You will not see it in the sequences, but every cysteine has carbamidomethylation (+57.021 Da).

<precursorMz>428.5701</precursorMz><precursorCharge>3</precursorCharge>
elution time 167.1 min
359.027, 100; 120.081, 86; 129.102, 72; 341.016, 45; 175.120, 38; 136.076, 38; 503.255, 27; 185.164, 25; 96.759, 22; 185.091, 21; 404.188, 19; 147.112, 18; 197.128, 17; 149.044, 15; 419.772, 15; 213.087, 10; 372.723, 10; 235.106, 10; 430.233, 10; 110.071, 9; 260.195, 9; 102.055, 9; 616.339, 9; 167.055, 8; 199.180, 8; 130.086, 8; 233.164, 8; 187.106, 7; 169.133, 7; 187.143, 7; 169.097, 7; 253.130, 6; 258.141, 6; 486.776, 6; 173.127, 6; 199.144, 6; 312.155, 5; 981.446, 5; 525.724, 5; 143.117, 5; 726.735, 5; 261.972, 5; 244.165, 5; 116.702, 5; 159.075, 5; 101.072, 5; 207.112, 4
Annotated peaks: 175.12: y1; 185.09: a2; 213.09: b2; 312.16: b3; 372.72: y6++; 404.19: y3; 430.23: y7++; 486.78: y8++; 503.26: y4; 616.34: y5
Best hit: DPVLDKLVNDR (confidence 99%)
Modified residues: none | Molecular formula: C55H94N16O19 | Calculated mass: 1282.6881 Da | Explained intensity: 20% | Bonds covered: 8 of 10 | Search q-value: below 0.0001 | Observed mass: 1282.688 Da | Stretches of unproven order: D1-P2, N9-D10

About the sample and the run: Sample: Trichoplax sp. H2. Experimental condition: material: whole animals. For digestion, trypsin was used. MS/MS on Q Exactive, fragmentation by HCD.